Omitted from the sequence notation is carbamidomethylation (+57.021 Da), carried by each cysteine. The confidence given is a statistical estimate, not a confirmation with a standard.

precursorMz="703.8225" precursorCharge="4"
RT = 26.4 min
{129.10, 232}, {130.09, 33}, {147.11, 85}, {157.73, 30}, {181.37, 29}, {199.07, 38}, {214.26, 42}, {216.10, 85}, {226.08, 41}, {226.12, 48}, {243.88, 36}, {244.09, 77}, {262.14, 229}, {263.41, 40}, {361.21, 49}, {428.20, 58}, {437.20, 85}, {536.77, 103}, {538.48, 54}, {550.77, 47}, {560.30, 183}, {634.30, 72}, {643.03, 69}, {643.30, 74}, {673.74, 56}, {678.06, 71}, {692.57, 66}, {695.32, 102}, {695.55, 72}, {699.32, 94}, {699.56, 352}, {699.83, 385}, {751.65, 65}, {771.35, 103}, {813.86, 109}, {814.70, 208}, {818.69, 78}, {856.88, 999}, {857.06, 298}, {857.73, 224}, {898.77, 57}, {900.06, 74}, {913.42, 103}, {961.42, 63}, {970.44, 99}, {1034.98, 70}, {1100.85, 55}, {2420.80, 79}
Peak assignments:
m/z 147.11: y_1
m/z 262.14: y_2
m/z 361.21: y_3
m/z 560.30: y_5
m/z 634.30: y_11 2+
m/z 856.88: y_15 2+
m/z 913.42: y_16 2+
m/z 970.44: y_17 2+
m/z 771.35: y_20 3+
m/z 857.06: y_22 3+
m/z 900.06: y_23 3+
m/z 244.09: b_2
m/z 437.20: b_7 2+
m/z 550.77: b_9 2+
m/z 751.65: b_19 3+
m/z 129.10: y_1-H2O
m/z 130.09: y_1-NH3
m/z 961.42: y_17-H2O 2+
m/z 226.08: b_2-H2O
m/z 428.20: b_7-H2O 2+
m/z 216.10: a_2
m/z 699.32: parent-H2O 4+
m/z 699.56: parent-NH3 4+
Rank 1: NEKEDKENISENDREYSGDAQVDK
Est. probability: 0.90
Formula: C113H178N34O50
Calculated mass: 2811.2431 Da
Share of listed intensity explained: 62%
Protein match: PHD finger protein 20 (PHF20, Q9BVI0)
Organism: Homo sapiens
Observed mass: 2811.261 Da
Stretches of unproven order: K3-E4, D5-E7, S10-D13, R14-D19, A20-Q21

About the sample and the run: Species sampled: Homo sapiens. Cleavage enzyme: trypsin. Fragmentation | HCD.